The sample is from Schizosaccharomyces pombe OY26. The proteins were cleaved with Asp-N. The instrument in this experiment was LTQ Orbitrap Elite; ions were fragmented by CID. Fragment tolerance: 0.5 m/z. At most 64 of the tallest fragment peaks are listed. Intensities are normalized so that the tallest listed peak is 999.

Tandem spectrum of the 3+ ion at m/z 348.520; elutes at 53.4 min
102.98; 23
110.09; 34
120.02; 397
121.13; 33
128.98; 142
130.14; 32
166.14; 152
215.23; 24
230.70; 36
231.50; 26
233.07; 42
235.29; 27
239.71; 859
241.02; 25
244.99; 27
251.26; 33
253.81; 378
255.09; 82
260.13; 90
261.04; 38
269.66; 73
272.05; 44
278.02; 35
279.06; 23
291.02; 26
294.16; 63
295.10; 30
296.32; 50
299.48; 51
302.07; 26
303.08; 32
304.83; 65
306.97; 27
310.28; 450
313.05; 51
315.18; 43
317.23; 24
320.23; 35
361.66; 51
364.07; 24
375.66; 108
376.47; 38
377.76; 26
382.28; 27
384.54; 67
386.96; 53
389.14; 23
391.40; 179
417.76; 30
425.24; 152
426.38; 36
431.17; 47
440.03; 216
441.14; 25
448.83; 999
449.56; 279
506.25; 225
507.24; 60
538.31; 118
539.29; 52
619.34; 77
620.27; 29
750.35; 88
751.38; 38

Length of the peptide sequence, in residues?
The peptide has 8 residues.

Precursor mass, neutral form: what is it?
Neutral mass: 1042.538 Da; formula: (m/z − 1.00728) × 3.

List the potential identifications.
1) DRPHLMKF (almost certain)

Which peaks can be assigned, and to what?
110.09: imm. H
120.02: imm. F
166.14: y1
253.81: b4^2
255.09: b2-NH3
269.66: y4^2
272.05: b2
294.16: y2
310.28: b5^2
375.66: b6^2
425.24: y3
426.38: y3+i
440.03: b7^2
506.25: b4
507.24: b4+i
538.31: y4
539.29: y4+i
619.34: b5
620.27: b5+i
750.35: b6
751.38: b6+i

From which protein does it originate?
Large ribosomal subunit protein eL6 (rpl6, P79071), residues 188 to 195.

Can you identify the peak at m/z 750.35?
The signal at m/z 750.35 is annotated b6: the first 6 residues (DRPHLM), charge 1+.

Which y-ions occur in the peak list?
y1, y2, y3 and y4.

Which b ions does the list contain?
b2, b4, b5, b6 and b7.